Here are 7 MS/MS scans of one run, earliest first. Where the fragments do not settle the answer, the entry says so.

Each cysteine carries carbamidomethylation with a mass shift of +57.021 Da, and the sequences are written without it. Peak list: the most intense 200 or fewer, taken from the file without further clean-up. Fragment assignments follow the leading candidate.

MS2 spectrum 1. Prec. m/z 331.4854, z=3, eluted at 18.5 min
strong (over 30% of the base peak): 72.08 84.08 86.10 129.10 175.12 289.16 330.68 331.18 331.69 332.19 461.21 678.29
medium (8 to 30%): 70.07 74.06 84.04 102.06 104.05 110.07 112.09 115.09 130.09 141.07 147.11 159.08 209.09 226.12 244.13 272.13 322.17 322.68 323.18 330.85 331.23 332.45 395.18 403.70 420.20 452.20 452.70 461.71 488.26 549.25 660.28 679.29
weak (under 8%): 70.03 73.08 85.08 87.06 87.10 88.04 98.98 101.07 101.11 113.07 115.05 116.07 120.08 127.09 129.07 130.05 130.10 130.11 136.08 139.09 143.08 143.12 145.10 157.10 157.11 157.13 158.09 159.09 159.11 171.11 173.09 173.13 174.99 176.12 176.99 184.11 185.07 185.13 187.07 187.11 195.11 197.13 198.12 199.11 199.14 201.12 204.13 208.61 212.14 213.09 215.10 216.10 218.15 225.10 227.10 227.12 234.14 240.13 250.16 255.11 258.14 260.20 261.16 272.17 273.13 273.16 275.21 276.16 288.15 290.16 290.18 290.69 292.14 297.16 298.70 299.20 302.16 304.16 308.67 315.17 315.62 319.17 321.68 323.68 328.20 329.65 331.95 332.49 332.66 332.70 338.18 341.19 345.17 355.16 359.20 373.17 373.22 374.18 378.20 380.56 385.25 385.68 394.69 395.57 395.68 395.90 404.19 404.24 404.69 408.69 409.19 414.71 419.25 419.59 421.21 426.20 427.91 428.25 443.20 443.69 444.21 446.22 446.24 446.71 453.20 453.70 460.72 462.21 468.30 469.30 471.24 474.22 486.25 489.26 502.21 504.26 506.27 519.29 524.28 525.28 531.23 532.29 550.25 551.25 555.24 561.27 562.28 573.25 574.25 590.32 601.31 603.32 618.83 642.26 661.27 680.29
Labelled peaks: 84.04: Imm-E-H2O, 84.08: Imm-K-NH3, 85.08: Imm-K-NH3 isotope, 87.06: Imm-N, 88.04: Imm-D, 101.11: Imm-K, 102.06: Imm-E, 104.05: Imm-M, 112.09: Imm-R-NH3, 157.11: y1-H2O, 158.09: y1-NH3, 159.08: a2, 175.12: y1, 176.12: y1 isotope, 187.07: b2, 272.13: y2-NH3, 289.16: y2, 297.16: b3-H2O, 315.17: b3, 355.16: int(DKE-H2O), 373.17: int(DKE), 374.18: int(DKE) isotope, 394.69: y6-H2O++, 395.18: y6-NH3++, 395.68: y6-NH3++ isotope, 403.70: y6++, 420.20: y3, 421.21: y3 isotope, 426.20: b4-H2O, 444.21: b4, 452.20: y7-H2O++, 452.70: y7-NH3++, 453.20: y7-NH3++ isotope, 453.70: y7-NH3++ 2nd isotope, 461.21: y7++, 461.71: y7++ isotope, 502.21: int(DKEE), 531.23: y4-H2O, 549.25: y4, 550.25: y4 isotope, 551.25: y4 2nd isotope, 555.24: b5-H2O, 573.25: b5, 574.25: b5 isotope, 660.28: y5-H2O, 661.27: y5-H2O isotope, 678.29: y5, 679.29: y5 isotope, 680.29: y5 2nd isotope
First choice: ADKEEMNR
Confidence in the match: fairly confident

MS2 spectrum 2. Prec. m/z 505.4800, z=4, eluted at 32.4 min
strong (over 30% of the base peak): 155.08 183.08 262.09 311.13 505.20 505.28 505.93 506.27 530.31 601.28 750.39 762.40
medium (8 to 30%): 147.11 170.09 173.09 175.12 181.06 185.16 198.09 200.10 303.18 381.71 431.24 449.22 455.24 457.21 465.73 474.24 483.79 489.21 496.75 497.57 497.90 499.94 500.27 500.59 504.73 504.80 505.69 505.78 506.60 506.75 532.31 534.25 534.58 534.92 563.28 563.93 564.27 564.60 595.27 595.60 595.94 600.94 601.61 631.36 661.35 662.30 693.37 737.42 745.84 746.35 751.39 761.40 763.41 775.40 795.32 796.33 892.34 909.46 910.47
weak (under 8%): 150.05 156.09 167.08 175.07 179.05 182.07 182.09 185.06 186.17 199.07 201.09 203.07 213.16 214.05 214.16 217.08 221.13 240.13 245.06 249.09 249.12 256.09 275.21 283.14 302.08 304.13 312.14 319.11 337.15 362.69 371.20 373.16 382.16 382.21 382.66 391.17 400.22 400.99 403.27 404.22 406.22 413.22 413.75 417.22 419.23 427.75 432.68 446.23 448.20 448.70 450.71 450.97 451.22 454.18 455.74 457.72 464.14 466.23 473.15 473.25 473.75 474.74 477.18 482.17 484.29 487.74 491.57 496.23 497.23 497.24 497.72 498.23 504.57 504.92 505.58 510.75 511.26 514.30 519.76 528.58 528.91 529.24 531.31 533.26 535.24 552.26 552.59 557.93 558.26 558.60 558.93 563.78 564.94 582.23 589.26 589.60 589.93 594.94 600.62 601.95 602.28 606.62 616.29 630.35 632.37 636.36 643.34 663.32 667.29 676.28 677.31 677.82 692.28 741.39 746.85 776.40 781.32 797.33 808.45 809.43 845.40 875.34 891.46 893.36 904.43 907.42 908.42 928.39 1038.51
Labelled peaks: 147.11: y1, 173.09: a2, 183.08: b2-H2O, 201.09: b2, 275.21: y2, 311.13: b3-H2O, 312.14: b3-H2O isotope, 381.71: y6++, 382.21: y6++ isotope, 403.27: y3, 446.23: y7-H2O++, 455.24: y7++, 455.74: y7++ isotope, 497.57: y12+++, 497.90: y12+++ isotope, 498.23: y12+++ 2nd isotope, 510.75: y8-H2O++, 511.26: y8-H2O++ isotope, 514.30: y4-H2O, 519.76: y8++, 532.31: y4, 563.28: y9++, 563.78: y9++ isotope, 643.34: y5-H2O, 661.35: y5, 677.31: y11++, 677.82: y11++ isotope, 745.84: y12++, 762.40: y6, 891.46: y7-H2O, 909.46: y7, 910.47: y7 isotope, 928.39: b16-NH3++, 1038.51: y8
First choice: EAQAQ(+0.98)HNNSEFTEEQKK
Confidence in the match: tentative
Next best: EAQAQHNNSEFTEEQKK via the M+1 peak (doubtful); EAQAQHN(+0.98)NSEFTEEQKK (doubtful); EAQAQHNN(+0.98)SEFTEEQKK (doubtful)
Probable second peptide in the scan: NM(+15.99)GYVQQR/2 at m/z 506.24, with 175.12: y1, 262.09: b2, 303.18: y2, 319.11: b3, 431.24: y3, 482.17: b4, 530.31: y4, 693.37: y5, 750.39: y6

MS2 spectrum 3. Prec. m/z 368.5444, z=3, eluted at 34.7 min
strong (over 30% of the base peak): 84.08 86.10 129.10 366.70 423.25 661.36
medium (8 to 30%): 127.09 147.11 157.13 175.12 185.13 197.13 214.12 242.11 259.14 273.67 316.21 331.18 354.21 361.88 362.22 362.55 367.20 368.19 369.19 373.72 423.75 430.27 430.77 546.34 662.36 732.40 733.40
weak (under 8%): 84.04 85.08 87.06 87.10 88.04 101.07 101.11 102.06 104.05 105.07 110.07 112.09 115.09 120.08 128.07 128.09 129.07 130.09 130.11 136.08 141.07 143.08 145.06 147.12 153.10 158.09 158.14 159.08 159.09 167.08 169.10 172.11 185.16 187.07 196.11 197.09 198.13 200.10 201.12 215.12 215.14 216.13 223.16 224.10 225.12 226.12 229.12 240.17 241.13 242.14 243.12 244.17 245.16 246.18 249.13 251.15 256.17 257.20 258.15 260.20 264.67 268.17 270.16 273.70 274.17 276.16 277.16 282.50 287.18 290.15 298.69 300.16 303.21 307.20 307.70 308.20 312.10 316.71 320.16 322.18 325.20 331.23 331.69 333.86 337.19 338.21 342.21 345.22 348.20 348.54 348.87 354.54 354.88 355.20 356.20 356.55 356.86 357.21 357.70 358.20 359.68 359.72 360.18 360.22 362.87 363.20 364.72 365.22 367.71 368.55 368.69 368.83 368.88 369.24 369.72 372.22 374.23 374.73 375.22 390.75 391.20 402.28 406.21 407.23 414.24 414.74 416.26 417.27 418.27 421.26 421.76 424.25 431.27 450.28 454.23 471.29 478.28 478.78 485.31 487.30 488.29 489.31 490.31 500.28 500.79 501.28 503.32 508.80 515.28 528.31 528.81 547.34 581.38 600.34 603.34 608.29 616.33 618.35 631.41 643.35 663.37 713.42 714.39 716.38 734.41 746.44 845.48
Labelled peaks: 84.08: Imm-K-NH3, 85.08: Imm-K-NH3 isotope, 86.10: Imm-L/I, 87.10: Imm-L/I isotope, 88.04: Imm-D, 101.11: Imm-K, 112.09: Imm-R-NH3, 145.06: int(GS), 157.13: int(IA-CO), 158.09: y1-NH3, 158.14: int(IA-CO) isotope, 159.08: int(AD-CO), 175.12: y1, 185.13: int(IA), 187.07: int(AD), 241.13: b2-H2O, 242.11: b2-NH3, 243.12: b2-NH3 isotope, 245.16: y4++, 259.14: b2, 264.67: y5-H2O++, 273.67: y5++, 274.17: y5++ isotope, 282.50: y8+++, 300.16: int(IAD), 303.21: y2, 322.18: y6-H2O++, 325.20: y9+++, 331.18: y6++, 331.69: y6++ isotope, 355.20: b3-NH3, 356.20: b3-NH3 isotope, 357.70: y7-H2O++, 358.20: y7-H2O++ isotope, 362.87: precursor-NH3+++, 363.20: precursor-NH3+++ isotope, 366.70: y7++, 367.20: y7++ isotope, 367.71: y7++ 2nd isotope, 368.55: precursor+++, 368.88: precursor+++ isotope, 372.22: b3, 402.28: y3, 414.24: y8-H2O++, 414.74: y8-H2O++ isotope, 423.25: y8++, 423.75: y8++ isotope, 424.25: y8++ 2nd isotope, 546.34: y5, 547.34: y5 isotope, 643.35: y6-H2O, 661.36: y6, 662.36: y6 isotope, 663.37: y6 2nd isotope, 714.39: y7-H2O, 732.40: y7, 733.40: y7 isotope, 734.41: y7 2nd isotope, 845.48: y8
First choice: (+43.01)-SKIADGSVKR
Confidence in the match: confident

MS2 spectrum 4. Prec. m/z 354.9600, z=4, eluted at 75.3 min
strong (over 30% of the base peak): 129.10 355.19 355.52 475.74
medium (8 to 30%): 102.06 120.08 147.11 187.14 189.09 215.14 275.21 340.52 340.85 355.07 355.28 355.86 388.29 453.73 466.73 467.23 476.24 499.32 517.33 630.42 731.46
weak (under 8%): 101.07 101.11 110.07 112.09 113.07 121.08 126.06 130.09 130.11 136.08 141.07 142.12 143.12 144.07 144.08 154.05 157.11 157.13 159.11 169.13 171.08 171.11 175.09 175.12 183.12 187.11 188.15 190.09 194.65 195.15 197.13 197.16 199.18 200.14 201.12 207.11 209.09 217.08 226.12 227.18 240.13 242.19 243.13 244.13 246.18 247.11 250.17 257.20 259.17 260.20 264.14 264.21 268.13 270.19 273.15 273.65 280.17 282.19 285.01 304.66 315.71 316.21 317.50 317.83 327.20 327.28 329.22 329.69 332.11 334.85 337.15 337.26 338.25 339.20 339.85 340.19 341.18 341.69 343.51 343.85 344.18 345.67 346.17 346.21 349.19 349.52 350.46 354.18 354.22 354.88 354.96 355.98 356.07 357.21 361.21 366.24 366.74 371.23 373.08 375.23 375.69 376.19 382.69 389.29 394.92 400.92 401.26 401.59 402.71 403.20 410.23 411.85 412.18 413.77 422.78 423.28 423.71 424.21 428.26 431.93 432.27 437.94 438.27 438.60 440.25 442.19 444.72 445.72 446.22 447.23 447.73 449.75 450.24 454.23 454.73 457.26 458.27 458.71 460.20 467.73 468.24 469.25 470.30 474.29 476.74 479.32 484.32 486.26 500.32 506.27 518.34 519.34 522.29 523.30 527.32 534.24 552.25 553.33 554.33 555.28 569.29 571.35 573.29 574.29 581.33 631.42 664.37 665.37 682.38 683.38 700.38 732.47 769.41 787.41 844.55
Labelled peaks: 101.11: Imm-K, 102.06: Imm-E, 129.10: y1-H2O, 130.09: y1-NH3, 130.11: y1-H2O isotope, 147.11: y1, 189.09: a2, 190.09: a2 isotope, 194.65: y3++, 195.15: y3++ isotope, 217.08: b2, 250.17: y4-H2O++, 257.20: y2-H2O, 259.17: y4++, 275.21: y2, 282.19: y7+++, 315.71: y5++, 316.21: y5++ isotope, 332.11: b3, 344.18: int(TIE), 350.46: precursor-H2O++++, 354.96: precursor++++, 357.21: int(DKI), 366.24: y6++, 366.74: y6++ isotope, 388.29: y3, 389.29: y3 isotope, 400.92: y10+++, 401.26: y10+++ isotope, 401.59: y10+++ 2nd isotope, 413.77: y7-H2O++, 422.78: y7++, 423.28: y7++ isotope, 442.19: b4-H2O, 457.26: int(LTIE), 460.20: b4, 470.30: int(DKIL), 479.32: y8++, 484.32: int(IEIK), 486.26: int(EDKI), 499.32: y4-H2O, 500.32: y4-H2O isotope, 506.27: b9-H2O++, 517.33: y4, 518.34: y4 isotope, 519.34: y4 2nd isotope, 555.28: b5-H2O, 573.29: b5, 574.29: b5 isotope, 630.42: y5, 631.42: y5 isotope, 731.46: y6, 732.47: y6 isotope, 769.41: b7-H2O, 787.41: b7, 844.55: y7
First choice: SEDKILTIEIKK
Confidence in the match: fairly confident

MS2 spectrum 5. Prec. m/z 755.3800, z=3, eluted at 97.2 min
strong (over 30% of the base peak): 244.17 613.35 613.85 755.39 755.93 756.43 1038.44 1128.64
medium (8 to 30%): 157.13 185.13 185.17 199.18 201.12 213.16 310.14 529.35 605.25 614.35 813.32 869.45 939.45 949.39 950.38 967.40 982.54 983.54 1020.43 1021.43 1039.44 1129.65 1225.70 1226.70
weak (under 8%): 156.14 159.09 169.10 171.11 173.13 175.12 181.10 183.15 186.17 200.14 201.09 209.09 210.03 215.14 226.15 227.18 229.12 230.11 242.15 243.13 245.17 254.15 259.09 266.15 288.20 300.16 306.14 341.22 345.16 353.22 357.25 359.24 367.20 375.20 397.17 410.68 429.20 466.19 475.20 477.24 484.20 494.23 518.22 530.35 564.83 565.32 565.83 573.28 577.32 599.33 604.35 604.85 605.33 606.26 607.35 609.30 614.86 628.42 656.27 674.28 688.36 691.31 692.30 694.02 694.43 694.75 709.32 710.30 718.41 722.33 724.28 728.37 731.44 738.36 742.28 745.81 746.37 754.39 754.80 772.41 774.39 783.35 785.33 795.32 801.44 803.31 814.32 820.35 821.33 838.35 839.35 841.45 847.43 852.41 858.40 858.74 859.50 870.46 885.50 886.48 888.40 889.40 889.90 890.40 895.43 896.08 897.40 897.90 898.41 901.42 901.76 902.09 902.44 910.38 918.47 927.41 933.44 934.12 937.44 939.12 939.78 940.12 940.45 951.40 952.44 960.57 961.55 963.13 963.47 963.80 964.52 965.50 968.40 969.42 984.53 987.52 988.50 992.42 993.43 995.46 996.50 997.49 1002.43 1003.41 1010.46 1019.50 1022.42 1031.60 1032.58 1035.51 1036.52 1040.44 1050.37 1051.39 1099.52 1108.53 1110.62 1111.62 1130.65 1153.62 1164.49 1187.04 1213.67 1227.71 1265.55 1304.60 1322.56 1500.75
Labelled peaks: 169.10: int(AP), 199.18: int(II-CO), 201.09: int(EA), 209.09: b2-NH3, 226.15: y2-H2O, 227.18: int(II), 230.11: int(TQ), 244.17: y2, 245.17: y2 isotope, 259.09: int(EE), 266.15: int(APP), 306.14: b3-NH3, 310.14: int(PPD), 357.25: y3, 367.20: int(PPAT), 375.20: int(NFI), 397.17: int(PPDS), 494.23: int(PPPDS), 518.22: b5-NH3, 564.83: y10++, 604.35: y11-H2O++, 604.85: y11-NH3++, 605.25: b6-NH3, 606.26: b6-NH3 isotope, 609.30: int(PPATQN), 613.35: y11++, 613.85: y11++ isotope, 614.35: y11++ 2nd isotope, 614.86: y11++ 3rd isotope, 691.31: b7-H2O, 692.30: b7-NH3, 709.32: b7, 731.44: y6, 820.35: b8-H2O, 821.33: b8-NH3, 838.35: b8, 859.50: y7, 949.39: b9-H2O, 950.38: b9-NH3, 960.57: y8, 967.40: b9, 968.40: b9 isotope, 1019.50: y19++, 1020.43: b10-H2O, 1021.43: b10-H2O isotope, 1022.42: b10-H2O 2nd isotope, 1031.60: y9, 1038.44: b10, 1039.44: b10 isotope, 1040.44: b10 2nd isotope, 1110.62: y10-H2O, 1111.62: y10-H2O isotope, 1128.64: y10, 1129.65: y10 isotope, 1130.65: y10 2nd isotope, 1225.70: y11, 1226.70: y11 isotope, 1227.71: y11 2nd isotope
First choice: QPPPDSSEEAPPATQNFIIPK via the M+1 peak
Confidence in the match: fairly confident

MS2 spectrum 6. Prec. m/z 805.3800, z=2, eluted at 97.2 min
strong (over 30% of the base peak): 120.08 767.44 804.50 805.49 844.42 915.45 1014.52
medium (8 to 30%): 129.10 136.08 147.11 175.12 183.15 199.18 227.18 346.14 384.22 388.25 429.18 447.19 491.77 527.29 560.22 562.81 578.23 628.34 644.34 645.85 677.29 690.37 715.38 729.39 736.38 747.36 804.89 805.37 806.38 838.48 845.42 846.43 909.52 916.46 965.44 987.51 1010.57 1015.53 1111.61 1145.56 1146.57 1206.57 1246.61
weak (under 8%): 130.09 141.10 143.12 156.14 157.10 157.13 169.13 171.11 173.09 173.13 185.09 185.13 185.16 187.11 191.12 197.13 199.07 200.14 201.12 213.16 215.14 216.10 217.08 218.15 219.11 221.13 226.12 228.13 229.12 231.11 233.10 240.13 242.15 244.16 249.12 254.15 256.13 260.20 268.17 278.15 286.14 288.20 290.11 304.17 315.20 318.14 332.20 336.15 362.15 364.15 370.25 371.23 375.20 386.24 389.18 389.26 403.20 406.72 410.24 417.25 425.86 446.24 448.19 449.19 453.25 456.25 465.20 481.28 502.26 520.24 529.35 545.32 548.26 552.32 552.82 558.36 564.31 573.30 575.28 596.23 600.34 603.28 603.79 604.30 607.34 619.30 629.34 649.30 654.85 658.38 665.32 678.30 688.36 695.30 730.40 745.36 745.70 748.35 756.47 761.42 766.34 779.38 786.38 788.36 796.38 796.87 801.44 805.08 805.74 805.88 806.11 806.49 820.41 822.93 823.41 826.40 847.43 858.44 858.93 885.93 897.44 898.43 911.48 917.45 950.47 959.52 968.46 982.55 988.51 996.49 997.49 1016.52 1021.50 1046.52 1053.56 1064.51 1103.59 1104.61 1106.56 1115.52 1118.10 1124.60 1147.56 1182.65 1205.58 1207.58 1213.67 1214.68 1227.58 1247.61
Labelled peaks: 120.08: Imm-F, 175.12: y1, 199.07: b2-H2O, 217.08: b2, 286.14: int(VAD), 288.20: y2, 336.15: a3, 346.14: b3-H2O, 364.15: b3, 403.20: int(TMVA), 447.19: b4-H2O, 448.19: b4-H2O isotope, 465.20: b4, 578.23: b5-H2O, 596.23: b5, 628.34: y5, 629.34: y5 isotope, 677.29: b6-H2O, 678.30: b6-H2O isotope, 695.30: b6, 729.39: y6, 730.40: y6 isotope, 766.34: b7, 796.38: precursor-H2O++, 796.87: precursor-NH3++, 826.40: y7-H2O, 844.42: y7, 845.42: y7 isotope, 897.44: y8-H2O, 898.43: y8-NH3, 915.45: y8, 916.46: y8 isotope, 1014.52: y9, 1015.53: y9 isotope, 1016.52: y9 2nd isotope, 1145.56: y10, 1146.57: y10 isotope, 1246.61: y11, 1247.61: y11 isotope
First choice: Q(+0.98)SFTMVADTPENLR
Confidence in the match: confident

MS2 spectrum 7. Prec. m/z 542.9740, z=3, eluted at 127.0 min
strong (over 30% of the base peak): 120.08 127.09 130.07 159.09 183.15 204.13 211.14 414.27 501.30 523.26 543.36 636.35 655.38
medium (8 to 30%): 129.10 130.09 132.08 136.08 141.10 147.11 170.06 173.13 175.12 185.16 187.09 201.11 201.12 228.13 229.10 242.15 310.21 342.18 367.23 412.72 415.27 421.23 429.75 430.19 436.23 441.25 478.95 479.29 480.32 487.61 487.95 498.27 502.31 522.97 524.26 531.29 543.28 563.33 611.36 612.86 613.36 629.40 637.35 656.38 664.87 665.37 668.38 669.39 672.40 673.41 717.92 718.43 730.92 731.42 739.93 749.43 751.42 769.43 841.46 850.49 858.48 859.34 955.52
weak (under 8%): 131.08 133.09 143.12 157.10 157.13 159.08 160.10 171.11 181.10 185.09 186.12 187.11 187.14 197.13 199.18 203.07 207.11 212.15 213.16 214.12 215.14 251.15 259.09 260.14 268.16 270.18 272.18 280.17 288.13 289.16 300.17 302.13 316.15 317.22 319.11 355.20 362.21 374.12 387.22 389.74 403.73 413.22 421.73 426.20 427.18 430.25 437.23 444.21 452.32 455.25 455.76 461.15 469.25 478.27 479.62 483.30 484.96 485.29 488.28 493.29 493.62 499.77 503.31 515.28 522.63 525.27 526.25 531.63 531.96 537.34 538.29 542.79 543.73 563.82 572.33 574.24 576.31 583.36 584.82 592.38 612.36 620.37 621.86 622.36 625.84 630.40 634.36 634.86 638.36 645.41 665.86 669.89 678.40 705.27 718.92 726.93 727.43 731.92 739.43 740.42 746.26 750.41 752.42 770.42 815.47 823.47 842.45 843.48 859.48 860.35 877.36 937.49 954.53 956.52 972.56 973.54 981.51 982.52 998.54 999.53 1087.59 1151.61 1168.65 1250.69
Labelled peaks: 129.10: y1-H2O, 130.09: y1-NH3, 143.12: int(GL-CO), 147.11: y1, 157.10: int(VG), 159.09: Imm-W, 160.10: Imm-W isotope, 171.11: int(GL), 183.15: int(PI-CO), 185.09: int(SP), 185.16: int(IV-CO), 186.12: y2-H2O, 187.11: y2-NH3, 201.11: a2, 204.13: y2, 211.14: int(PI), 212.15: int(PI) isotope, 213.16: int(IV), 228.13: int(GLG), 229.10: b2, 242.15: y5-H2O++, 251.15: y5++, 260.14: int(TW-CO), 268.16: int(PLG), 270.18: int(IVG), 288.13: int(TW), 310.21: int(PIV), 317.22: y3, 342.18: b3, 355.20: int(SPLG), 367.23: int(PIVG), 414.27: y4, 415.27: y4 isotope, 421.23: y7-NH3++, 421.73: y7-NH3++ isotope, 429.75: y7++, 430.25: y7++ isotope, 441.25: b4, 480.32: int(PIVGL), 483.30: y5-H2O, 498.27: b5, 499.77: y9-H2O++, 501.30: y5, 502.31: y5 isotope, 503.31: y5 2nd isotope, 537.34: int(PIVGLG), 584.82: y11-H2O++, 611.36: b6, 612.36: b6 isotope, 634.36: y12-H2O++, 634.86: y12-H2O++ isotope, 655.38: y6-NH3, 656.38: y6-NH3 isotope, 668.38: b7, 672.40: y6, 673.41: y6 isotope, 739.43: y14-H2O++, 739.93: y14-H2O++ isotope, 751.42: b8-H2O, 752.42: b8-H2O isotope, 769.43: b8, 841.46: y7-NH3, 858.48: y7, 859.48: y7 isotope, 998.54: y9-H2O, 999.53: y9-NH3, 1168.65: y11-H2O
First choice: MPIVGLGTWK(+43.01)SPLGK
Confidence in the match: confident
Probable second peptide in the scan: LSDEEMATILSFNR/3 at m/z 542.60, with 175.12: y1, 201.12: b2, 289.16: y2, 316.15: b3, 436.23: y3, 523.26: y4, 574.24: b5, 636.35: y5, 705.27: b6, 749.43: y6, 877.36: b8

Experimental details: Species: Homo sapiens. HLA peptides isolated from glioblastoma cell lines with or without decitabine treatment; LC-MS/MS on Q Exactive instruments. The sample: material: glioblastoma cell line cells. Fragmented by HCD.